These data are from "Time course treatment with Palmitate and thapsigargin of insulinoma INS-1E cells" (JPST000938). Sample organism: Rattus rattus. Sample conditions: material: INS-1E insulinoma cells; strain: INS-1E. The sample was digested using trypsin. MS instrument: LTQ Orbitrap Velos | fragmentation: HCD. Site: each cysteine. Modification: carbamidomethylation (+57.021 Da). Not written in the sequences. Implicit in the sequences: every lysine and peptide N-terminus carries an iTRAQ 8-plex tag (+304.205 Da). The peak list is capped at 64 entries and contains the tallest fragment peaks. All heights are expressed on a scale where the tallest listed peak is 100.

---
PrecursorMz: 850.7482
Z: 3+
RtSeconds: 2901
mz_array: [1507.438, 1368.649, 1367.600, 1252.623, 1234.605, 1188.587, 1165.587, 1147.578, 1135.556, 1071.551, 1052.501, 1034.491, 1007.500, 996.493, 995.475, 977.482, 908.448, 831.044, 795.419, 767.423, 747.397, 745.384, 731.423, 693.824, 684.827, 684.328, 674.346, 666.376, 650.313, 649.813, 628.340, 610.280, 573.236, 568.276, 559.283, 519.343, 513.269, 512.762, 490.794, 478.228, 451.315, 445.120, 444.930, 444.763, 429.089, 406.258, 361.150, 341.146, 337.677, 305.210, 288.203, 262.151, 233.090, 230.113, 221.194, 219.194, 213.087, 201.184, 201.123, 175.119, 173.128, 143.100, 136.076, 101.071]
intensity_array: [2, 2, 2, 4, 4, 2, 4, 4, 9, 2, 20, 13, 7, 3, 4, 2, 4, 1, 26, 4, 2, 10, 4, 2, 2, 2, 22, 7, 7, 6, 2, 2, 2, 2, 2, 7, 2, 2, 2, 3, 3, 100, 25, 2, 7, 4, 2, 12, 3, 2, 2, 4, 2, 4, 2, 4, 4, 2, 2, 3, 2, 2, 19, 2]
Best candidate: TLM[Oxidation]EPDQYSLGSYAPVSESR, probability 0.99
Explained intensity: 52%
Cleavages seen: 16 of 19
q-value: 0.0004
From protein: Rap guanine nucleotide exchange factor 2 (Rapgef2, F1M386)
Protein positions: 1192-1211
Precursor neutral mass: 2549.223 Da
Order not shown by the fragments: P5-D6, P15-V16, S17-E18
Labelled peaks:
- imm Q, 101.071
- imm Y, 136.076
- int. SL-CO, 173.128
- y1, 175.119
- int. SL, 201.123
- int. PD, 213.087
- y2, 262.151
- whole tag, 305.210
- y6++, 337.677
- int. PDQ, 341.146
- b1, 406.258
- y4, 478.228
- b2, 519.343
- y5-H2O, 559.283
- b3, 666.376
- y6, 674.346
- b4-CH4SO, 731.423
- y7, 745.384
- a4, 767.423
- b4, 795.419
- y8, 908.448
- y9, 995.475
- y9 isotope, 996.493
- b6, 1007.500
- y10-H2O, 1034.491
- y10, 1052.501
- b7-CH4SO, 1071.551
- b7, 1135.556
- y11-H2O, 1147.578
- y11, 1165.587
- y12-H2O, 1234.605
- y12, 1252.623